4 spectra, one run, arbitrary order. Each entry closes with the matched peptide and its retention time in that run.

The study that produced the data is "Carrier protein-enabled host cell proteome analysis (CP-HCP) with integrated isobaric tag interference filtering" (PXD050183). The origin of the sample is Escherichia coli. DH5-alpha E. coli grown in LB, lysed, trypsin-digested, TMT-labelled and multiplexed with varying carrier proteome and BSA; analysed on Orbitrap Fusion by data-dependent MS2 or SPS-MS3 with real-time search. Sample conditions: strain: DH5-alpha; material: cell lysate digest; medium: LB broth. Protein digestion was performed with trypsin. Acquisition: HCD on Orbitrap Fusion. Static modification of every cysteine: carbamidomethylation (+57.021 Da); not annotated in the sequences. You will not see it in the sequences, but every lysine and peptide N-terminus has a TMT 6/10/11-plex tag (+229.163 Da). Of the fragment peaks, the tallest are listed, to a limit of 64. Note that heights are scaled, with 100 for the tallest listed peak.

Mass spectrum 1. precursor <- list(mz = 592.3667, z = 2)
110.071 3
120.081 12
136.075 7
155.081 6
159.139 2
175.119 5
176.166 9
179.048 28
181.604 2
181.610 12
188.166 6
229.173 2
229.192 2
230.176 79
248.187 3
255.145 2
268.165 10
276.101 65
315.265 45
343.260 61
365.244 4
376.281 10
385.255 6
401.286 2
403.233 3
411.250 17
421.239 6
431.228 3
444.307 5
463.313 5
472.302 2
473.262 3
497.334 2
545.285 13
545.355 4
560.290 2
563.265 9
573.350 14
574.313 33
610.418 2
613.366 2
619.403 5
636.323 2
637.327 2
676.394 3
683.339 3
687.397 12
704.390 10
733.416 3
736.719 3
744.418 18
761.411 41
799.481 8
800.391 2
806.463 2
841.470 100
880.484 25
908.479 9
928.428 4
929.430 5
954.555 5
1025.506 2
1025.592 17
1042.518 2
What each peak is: {"175.119": "y_1 +R", "385.255": "y_3 +IP", "613.366": "y_5 +LD", "841.470": "y_7 +EV", "421.239": "y_7^2", "343.260": "b_1 +L", "472.302": "b_2 +E", "799.481": "b_5 +VLD", "255.145": "y_2-NH3", "315.265": "a_1", "444.307": "a_2"}
Possible identities: {"LEVLDIPR": 0.85}
RT: 62.2 min

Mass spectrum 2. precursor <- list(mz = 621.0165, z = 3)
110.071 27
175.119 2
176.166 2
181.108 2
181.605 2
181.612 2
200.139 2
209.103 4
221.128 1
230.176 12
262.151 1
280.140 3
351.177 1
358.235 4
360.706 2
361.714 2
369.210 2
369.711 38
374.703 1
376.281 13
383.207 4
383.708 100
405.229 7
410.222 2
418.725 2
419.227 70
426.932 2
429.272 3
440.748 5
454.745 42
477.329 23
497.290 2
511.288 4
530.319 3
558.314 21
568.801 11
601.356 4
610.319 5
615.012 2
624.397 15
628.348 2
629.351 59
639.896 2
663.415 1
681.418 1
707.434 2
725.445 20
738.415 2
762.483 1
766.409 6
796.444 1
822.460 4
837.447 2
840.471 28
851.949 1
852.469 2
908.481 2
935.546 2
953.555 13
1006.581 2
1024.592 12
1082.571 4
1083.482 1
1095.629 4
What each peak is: {"376.281": "y_1 +K", "477.329": "y_2 +T", "624.397": "y_3 +F", "725.445": "y_4 +T", "840.471": "y_5 +D", "953.555": "y_6 +I", "1024.592": "y_7 +A", "1095.629": "y_8 +A", "358.235": "b_1 +Q", "429.272": "b_2 +A", "558.314": "b_3 +E", "629.351": "b_4 +A", "766.409": "b_5 +H", "383.708": "b_5^2", "837.447": "b_6 +A", "419.227": "b_6^2", "908.481": "b_7 +A", "454.745": "b_7^2", "511.288": "b_8^2 +I", "568.801": "b_9^2 +D", "707.434": "y_4-H2O", "822.460": "y_5-H2O", "935.546": "y_6-H2O", "1006.581": "y_7-H2O", "374.703": "b_5-H2O^2", "410.222": "b_6-H2O^2", "610.319": "b_10-H2O^2", "530.319": "a_3", "601.356": "a_4", "738.415": "a_5", "615.012": "prec-H2O^3", "181.108": "internal AH-CO", "209.103": "internal AH", "280.140": "internal AHA", "351.177": "internal AHAA", "110.071": "immonium H"}
Possible identities: {"QAEAHAAIDTFTK": 0.99}
RT: 11.6 min

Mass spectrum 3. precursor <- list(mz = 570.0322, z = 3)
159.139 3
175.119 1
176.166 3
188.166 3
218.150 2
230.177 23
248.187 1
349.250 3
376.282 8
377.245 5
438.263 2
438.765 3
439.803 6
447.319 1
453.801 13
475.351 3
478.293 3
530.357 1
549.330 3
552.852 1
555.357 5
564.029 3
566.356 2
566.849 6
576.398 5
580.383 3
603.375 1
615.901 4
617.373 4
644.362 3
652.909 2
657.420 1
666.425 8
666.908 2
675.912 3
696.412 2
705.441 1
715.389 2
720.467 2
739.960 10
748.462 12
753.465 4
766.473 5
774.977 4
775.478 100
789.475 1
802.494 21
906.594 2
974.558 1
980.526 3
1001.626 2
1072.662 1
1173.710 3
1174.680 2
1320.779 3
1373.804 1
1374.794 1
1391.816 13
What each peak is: {"376.282": "y_1 +K", "475.351": "y_2 +V", "576.398": "y_3 +T", "705.441": "y_4 +E", "802.494": "y_5 +P", "580.383": "y_6^2 +K", "615.901": "y_7^2 +A", "666.425": "y_8^2 +T", "377.245": "b_1 +F", "478.293": "b_2 +T", "549.330": "b_3 +A", "906.594": "b_4 +K", "453.801": "b_4^2", "566.849": "b_6^2 +PE", "617.373": "b_7^2 +T", "666.908": "b_8^2 +V", "657.420": "y_8-H2O^2", "349.250": "a_1", "564.029": "prec-H2O^3", "530.357": "internal TAK"}
Possible identities: {"FTAKPETVK": 0.99}
RT: 10.4 min

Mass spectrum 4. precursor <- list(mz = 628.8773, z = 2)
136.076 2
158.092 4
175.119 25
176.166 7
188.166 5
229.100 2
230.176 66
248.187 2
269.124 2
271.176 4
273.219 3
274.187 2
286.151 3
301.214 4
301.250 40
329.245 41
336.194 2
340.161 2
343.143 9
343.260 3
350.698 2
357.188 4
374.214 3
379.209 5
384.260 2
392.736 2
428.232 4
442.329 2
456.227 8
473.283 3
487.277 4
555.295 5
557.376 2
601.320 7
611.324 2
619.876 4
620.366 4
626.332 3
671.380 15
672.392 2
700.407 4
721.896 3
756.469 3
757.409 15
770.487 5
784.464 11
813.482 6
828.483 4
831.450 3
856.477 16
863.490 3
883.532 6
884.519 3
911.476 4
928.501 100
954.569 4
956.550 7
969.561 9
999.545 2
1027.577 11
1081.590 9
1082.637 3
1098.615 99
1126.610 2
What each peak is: {"175.119": "y_1 +R", "374.214": "y_3 +AQ", "473.283": "y_4 +V", "700.407": "y_6 +NI", "831.450": "y_7 +M", "928.501": "y_8 +P", "329.245": "b_1 +V", "671.380": "b_4 +PMN", "784.464": "b_5 +I", "883.532": "b_6 +V", "954.569": "b_7 +A", "1082.637": "b_8 +Q", "158.092": "y_1-NH3", "286.151": "y_2-NH3", "357.188": "y_3-NH3", "911.476": "y_8-NH3", "756.469": "a_5", "619.876": "prec-H2O^2", "620.366": "prec-NH3^2", "343.143": "internal PMN", "456.227": "internal PMNI", "555.295": "internal PMNIV", "626.332": "internal PMNIVA"}
Possible identities: {"VPMNIVAQR": 0.99}
RT: 20.5 min